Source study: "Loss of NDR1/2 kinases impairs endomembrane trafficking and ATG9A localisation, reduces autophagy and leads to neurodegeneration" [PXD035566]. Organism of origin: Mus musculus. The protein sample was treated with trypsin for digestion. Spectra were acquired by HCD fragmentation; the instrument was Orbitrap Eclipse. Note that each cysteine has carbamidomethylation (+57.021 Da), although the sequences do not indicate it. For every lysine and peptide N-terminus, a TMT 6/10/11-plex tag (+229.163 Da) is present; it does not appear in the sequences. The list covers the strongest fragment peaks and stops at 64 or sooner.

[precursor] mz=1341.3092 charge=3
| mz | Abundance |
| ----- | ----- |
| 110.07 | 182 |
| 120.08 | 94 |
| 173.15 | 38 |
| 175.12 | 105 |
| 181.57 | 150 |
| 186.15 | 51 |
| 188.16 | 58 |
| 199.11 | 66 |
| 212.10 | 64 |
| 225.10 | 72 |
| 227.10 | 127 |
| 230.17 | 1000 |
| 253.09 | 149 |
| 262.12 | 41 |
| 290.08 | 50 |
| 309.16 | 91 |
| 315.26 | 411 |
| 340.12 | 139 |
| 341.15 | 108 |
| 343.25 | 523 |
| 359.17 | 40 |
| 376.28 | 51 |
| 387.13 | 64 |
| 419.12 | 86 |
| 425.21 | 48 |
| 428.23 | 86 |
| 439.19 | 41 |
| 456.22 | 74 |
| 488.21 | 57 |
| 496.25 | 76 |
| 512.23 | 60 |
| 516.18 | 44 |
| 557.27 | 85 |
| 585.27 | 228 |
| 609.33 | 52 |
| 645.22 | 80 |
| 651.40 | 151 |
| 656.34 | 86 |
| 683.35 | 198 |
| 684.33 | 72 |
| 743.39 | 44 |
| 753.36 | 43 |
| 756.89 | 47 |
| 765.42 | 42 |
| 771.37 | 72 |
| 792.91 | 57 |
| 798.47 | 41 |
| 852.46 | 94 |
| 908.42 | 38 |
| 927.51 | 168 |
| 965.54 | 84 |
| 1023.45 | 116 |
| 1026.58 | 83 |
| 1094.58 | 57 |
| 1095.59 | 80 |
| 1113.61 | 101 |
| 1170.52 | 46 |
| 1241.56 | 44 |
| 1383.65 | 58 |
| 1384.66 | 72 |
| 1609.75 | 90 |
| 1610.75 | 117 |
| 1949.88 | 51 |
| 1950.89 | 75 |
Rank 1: IPPNFEVSHDFAINFDPENPECEEISGVIASYR
Est. probability: 99%
PTMs: only the fixed ones | Molecular formula: C177[13C]4H266N43[15N]O58S | Precursor neutral mass: 4020.906 Da | Stretches of unproven order: P2-N4, H9-D10, A12-D16, P17-N19, P20-E21, C22-E23, G27-V28, S31-Y32
Peak annotations: 230.17: whole tag, 343.25: b1, 315.26: a1, 585.27: int PPNFE, 683.35: b10^2, 110.07: immonium H, 927.51: b6, 651.40: b4, 253.09: int HD, 340.12: int SHD, 227.10: int PE, 1610.75: y14 M+1, 341.15: int PEN, 175.12: y1, 1113.61: b8, 852.46: y8, 120.08: immonium F, 309.16: int PPN, 1609.75: y14, 419.12: int ECE, 965.54: y9, 1026.58: b7, 645.22: int PECEE, 1095.59: b8-H2O, 496.25: y4, 1950.89: y17 M+1, 456.22: int PPNF, 684.33: int PPNFEV, 225.10: int SH, 1384.66: y12 M+1, 199.11: int PE-CO, 212.10: int PN, 387.13: int PEC, 1383.65: y12, 1094.58: y10, 488.21: int PNFE, 609.33: y5, 1949.88: y17, 290.08: int EC, 425.21: y3, 756.89: b11^2, 516.18: int PECE, 765.42: y7, 262.12: int NF, 798.47: b5, 439.19: int VSHD, 359.17: int PNF